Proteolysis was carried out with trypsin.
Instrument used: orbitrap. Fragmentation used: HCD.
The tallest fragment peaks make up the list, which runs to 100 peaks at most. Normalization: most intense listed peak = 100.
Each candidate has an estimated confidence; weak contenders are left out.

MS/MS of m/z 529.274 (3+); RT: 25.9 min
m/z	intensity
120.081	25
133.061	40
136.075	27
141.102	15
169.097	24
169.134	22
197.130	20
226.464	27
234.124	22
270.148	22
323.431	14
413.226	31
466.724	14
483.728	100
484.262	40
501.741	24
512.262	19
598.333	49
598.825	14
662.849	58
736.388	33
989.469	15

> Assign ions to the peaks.
y3 +HTR (413.23), y4 +A (484.26), y10^2 (598.33), y11^2 +E (662.85), y12^2 +F (736.39), b8 (989.47), a2 (234.12), imm F (120.08)

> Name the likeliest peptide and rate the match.
NFEVRDEVIAHTR (confidence 0.99)

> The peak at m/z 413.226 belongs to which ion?
That peak, m/z 413.226, is y3: the last 3 residues (HTR), charge 1+.

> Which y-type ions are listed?
y3, y4, y10, y11 and y12.

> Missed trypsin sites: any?
Missed cleavage count: 1; located after R5.

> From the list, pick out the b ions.
b8.